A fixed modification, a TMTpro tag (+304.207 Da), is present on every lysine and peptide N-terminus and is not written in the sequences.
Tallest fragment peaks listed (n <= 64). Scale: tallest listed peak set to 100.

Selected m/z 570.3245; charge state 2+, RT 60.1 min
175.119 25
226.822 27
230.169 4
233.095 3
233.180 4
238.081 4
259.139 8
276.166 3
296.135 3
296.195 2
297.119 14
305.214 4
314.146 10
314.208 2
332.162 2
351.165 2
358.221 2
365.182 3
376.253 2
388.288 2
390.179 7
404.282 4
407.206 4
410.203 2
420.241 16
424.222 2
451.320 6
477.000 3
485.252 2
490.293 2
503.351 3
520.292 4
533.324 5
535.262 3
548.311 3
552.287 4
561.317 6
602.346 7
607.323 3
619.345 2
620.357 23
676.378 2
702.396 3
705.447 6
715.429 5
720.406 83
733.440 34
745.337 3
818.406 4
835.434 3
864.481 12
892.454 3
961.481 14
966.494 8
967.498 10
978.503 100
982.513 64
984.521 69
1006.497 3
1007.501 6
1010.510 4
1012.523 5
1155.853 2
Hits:
- DLSLMTR (99%)
Chemical formula: C42[13C]7H87N11[15N]2O15S
Calculated mass: 1138.6341 Da
Intensity explained: 39%
Cleavages seen: 6 of 6
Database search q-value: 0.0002
Source protein: General secretion pathway protein F (Bd1595, Q6MMN1)
Organism: Bdellovibrio bacteriovorus
Observed mass: 1138.634 Da
Matched peaks:
ion	m/z
y6	720.406
b4	733.440
y1	175.119
b3	620.357
b1	420.241
b5	864.481
y2-NH3	259.139
y3-NH3	390.179
b3-H2O	602.346
precursor-H2O^2	561.317
a4	705.447
b2	533.324
b4-H2O	715.429
cleaved tag	305.214
y3	407.206
y4	520.292
y2	276.166
y5	607.323
y6-H2O	702.396
int(LSL-H2O)	296.195
int(LSL)	314.208
int(SLM)	332.162

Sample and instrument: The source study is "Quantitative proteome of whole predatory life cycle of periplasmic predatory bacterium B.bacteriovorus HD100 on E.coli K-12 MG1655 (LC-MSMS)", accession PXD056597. Source organism: Bdellovibrio bacteriovorus HD100. Conditions of this sample: strain: HD100 and K-12 MG1655; material: cell pellet; genotype: wild type; medium: Ca/HEPES buffer. Proteins were digested with trypsin. Instrument for these spectra: Orbitrap Fusion Lumos.